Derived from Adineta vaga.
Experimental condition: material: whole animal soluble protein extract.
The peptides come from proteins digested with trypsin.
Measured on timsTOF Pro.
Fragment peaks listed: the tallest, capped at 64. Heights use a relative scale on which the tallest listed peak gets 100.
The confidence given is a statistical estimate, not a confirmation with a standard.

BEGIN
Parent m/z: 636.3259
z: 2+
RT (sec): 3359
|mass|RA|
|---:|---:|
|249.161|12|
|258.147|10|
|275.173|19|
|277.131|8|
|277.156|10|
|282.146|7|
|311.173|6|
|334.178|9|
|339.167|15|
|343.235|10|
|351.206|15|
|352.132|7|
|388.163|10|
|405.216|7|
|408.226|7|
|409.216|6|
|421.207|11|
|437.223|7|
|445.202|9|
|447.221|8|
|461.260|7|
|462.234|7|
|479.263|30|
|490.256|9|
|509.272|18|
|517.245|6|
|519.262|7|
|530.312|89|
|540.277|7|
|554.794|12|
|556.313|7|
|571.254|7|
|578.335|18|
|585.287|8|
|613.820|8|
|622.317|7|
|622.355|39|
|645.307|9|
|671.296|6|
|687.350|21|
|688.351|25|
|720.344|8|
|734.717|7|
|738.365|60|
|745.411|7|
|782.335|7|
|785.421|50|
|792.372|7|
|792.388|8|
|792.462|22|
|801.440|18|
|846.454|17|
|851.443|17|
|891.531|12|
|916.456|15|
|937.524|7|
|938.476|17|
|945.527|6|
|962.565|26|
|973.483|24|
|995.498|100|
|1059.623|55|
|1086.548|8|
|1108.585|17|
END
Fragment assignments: 351.206 -> y3; 479.263 -> y4; 578.335 -> y5; 738.365 -> y6; 851.443 -> y7; 938.476 -> y8; 995.498 -> y9; 1108.585 -> y10; 554.794 -> y10^2; 277.156 -> b2; 334.178 -> b3; 421.207 -> b4; 462.234 -> y4-17; 249.161 -> a2; 258.147 -> internal LGS; 388.163 -> internal C(+57.02)VQ
Interpretation: YLGSIC(+57.02)VQFGK
Confidence in the match: 0.99
Next best: -
Molecular formula: C58H90N14O16S
Theoretical neutral mass: 1270.6380 Da
Share of listed intensity explained: 34%
Cleavages seen: 8 of 10
Neutral mass: 1270.637 Da